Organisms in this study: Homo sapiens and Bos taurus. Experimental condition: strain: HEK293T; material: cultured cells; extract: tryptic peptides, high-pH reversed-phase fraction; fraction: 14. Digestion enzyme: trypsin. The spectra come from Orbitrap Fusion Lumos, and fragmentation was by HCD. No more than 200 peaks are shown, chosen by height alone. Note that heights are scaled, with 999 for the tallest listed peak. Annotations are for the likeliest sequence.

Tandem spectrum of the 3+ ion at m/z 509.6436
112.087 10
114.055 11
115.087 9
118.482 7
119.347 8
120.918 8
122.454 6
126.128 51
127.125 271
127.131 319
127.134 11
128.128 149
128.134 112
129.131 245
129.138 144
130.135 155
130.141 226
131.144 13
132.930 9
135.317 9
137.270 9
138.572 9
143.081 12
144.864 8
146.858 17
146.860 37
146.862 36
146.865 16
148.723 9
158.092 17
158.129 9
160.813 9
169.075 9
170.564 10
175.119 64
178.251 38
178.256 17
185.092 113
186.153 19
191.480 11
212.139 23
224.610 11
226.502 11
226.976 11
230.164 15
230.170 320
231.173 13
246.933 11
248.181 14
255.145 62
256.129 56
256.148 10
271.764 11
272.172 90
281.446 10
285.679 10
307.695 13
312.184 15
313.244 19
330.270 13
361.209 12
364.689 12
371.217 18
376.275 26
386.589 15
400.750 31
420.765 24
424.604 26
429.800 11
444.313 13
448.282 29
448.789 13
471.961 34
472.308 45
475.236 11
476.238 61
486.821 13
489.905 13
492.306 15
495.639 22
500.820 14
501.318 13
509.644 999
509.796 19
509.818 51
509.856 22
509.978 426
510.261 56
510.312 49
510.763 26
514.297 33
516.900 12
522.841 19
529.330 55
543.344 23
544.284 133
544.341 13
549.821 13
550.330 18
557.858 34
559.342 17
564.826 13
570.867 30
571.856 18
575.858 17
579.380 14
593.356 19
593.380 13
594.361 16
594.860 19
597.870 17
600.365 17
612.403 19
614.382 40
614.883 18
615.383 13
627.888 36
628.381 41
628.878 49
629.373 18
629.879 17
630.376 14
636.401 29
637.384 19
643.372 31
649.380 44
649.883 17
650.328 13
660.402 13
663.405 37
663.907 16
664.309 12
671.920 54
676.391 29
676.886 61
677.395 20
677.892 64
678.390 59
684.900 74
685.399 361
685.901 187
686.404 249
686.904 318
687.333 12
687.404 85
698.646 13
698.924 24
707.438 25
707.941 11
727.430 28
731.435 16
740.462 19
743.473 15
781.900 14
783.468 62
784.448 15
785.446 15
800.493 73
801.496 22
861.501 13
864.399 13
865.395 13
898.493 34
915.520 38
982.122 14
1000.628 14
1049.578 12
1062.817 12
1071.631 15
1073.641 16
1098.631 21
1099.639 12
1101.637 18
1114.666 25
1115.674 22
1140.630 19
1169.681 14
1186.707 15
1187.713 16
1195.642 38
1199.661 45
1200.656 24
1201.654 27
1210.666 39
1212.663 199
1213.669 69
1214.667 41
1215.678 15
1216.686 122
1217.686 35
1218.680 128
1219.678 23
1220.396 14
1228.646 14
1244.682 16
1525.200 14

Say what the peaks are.
mz,ion
175.119,y1
272.172,y2
743.473,y4
800.493,y5
400.750,y5++
579.380,y6++
636.401,y7++
424.604,y7+++
671.920,y8++
448.282,y8+++
707.438,y9++
471.961,y9+++
114.055,b1
185.092,b2
256.129,b3
727.430,b5
784.448,b6
898.493,b7
628.381,b8++
158.092,y1-NH3
255.145,y2-NH3
612.403,y3-NH3
783.468,y5-NH3
570.867,y6-NH3++
627.888,y7-NH3++
663.405,y8-NH3++
698.924,y9-NH3++
509.644,precursor+++
529.330,NK(tmt)G internal
543.344,ANK(tmt) internal
600.365,ANK(tmt)G internal
614.382,AANK(tmt) internal
643.372,NK(tmt)GN internal
112.087,R-NH3 immonium
230.170,whole tag
126.128,reporter
127.125,reporter
127.131,reporter
127.134,reporter
128.128,reporter
128.134,reporter
129.131,reporter
129.138,reporter
130.135,reporter
130.141,reporter
131.144,reporter
231.173,whole tag isotope
256.148,y2-NH3 isotope
544.341,ANK(tmt) internal isotope
615.383,AANK(tmt) internal isotope
628.878,b8++ isotope
629.373,b8++ 2nd isotope
629.879,b8++ 3rd isotope
663.907,y8-NH3++ isotope
707.941,y9++ isotope
785.446,b6 isotope
801.496,y5 isotope

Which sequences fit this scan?
(ac)-AAANK(tmt)GNK(tmt)PR [0.99]